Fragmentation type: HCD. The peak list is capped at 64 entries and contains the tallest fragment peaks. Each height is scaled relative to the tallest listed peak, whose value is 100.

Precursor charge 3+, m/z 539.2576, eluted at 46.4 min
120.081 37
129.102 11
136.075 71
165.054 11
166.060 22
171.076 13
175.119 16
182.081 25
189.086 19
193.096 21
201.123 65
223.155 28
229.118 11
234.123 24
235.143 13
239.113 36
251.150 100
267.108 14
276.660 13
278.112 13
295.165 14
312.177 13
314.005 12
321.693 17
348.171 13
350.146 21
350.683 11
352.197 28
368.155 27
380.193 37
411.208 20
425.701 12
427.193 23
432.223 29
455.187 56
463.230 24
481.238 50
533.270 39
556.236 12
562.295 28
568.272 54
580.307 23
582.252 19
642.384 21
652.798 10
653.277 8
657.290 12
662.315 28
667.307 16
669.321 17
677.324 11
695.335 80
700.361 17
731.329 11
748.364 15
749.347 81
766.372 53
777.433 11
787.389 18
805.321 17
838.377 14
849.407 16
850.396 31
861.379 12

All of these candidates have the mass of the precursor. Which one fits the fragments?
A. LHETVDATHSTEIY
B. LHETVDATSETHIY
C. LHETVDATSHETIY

B - LHETVDATSETHIY.

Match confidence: 99%
Peaks accounted for: Y immonium (136.075); TS-H2O internal (171.076); y1 (182.081); TS internal (189.086); TV internal (201.123); a2 (223.155); TH internal (239.113); b2 (251.150); HE internal (267.108); y2 (295.165); b6²⁺ (348.171); HET-H2O internal (350.146); a3 (352.197); HET internal (368.155); b3 (380.193); y7²⁺ (425.701); y3 (432.223); SETH internal (455.187); b4-H2O (463.230); b4 (481.238); y4 (533.270); b5-H2O (562.295); y10²⁺ (568.272); b5 (580.307); y5 (662.315); b6-H2O (677.324); b6 (695.335); y6-H2O (731.329); b7-H2O (748.364); y6 (749.347); b7 (766.372); b8-H2O (849.407); y7 (850.396)